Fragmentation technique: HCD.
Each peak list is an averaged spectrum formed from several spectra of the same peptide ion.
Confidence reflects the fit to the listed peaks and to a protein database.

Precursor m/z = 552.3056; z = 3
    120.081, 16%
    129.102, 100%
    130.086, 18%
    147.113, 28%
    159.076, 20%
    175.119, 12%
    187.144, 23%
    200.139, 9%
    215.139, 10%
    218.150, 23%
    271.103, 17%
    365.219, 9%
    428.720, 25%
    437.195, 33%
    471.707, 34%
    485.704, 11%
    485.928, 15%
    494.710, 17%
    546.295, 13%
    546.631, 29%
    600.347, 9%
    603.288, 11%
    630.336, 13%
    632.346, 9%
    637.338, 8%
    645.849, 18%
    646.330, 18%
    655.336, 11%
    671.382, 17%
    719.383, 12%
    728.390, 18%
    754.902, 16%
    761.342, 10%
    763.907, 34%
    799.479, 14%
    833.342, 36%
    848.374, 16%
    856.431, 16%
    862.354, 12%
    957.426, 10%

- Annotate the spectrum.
  y1 at 147.113, y2 at 218.150, y3 at 365.219, y6 at 630.336, y8 at 856.431, y8^2 at 428.720, y13^2 at 728.390, y13^3 at 485.928, y14^2 at 763.907, b2 at 200.139, b6 at 671.382, b7 at 799.479, b12^2 at 645.849, b13^2 at 719.383, b14^2 at 754.902, y1-H2O at 129.102, y1-NH3 at 130.086, b12-NH3^2 at 637.338, p-NH3^3 at 546.631, Imm-F at 120.081

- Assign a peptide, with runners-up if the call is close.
  KAN[+0.9840]RVTKPEAGHFAK 99%